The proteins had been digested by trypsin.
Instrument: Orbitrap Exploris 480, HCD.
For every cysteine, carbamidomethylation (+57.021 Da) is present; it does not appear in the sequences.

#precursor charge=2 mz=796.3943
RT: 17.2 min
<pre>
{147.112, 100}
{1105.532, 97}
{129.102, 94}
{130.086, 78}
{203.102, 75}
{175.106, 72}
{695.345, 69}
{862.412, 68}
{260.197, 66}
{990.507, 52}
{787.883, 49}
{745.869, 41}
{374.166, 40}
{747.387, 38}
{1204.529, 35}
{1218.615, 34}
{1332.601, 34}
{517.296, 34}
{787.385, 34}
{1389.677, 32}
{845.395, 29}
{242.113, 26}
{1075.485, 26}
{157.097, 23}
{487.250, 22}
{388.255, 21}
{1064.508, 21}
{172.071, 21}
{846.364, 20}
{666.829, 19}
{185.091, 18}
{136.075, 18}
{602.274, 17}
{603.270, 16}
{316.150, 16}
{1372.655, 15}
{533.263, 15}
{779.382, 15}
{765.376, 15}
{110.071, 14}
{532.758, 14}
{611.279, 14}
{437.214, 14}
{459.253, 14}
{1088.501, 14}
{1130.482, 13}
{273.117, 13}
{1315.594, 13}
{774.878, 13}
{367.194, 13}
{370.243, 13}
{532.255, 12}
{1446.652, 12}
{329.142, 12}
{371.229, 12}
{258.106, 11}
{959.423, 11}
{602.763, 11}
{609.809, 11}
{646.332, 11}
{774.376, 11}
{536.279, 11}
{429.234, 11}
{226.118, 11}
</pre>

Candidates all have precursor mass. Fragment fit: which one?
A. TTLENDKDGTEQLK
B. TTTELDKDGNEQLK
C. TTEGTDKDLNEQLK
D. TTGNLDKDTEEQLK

The answer is TTGNLDKDTEEQLK, option D.

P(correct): 99%
Peak labels:
147.112: y1
260.197: y2
388.255: y3
517.296: y4
646.332: y5
747.387: y6
862.412: y7
990.507: y8
1105.532: y9
1218.615: y10
609.809: y10²⁺
666.829: y11²⁺
1389.677: y12
695.345: y12²⁺
745.869: y13²⁺
203.102: b2
374.166: b4
487.250: b5
602.274: b6
845.395: b8
1075.485: b10
1204.529: b11
602.763: b11²⁺
1332.601: b12
129.102: y1-H2O
130.086: y1-NH3
370.243: y3-H2O
371.229: y3-NH3
1088.501: y9-NH3
1372.655: y12-NH3
185.091: b2-H2O
242.113: b3-H2O
175.106: a2
459.253: a5
787.385: parent-H2O²⁺
787.883: parent-NH3²⁺
172.071: int GN
258.106: int EQ
273.117: int TGN
603.270: b11²⁺+i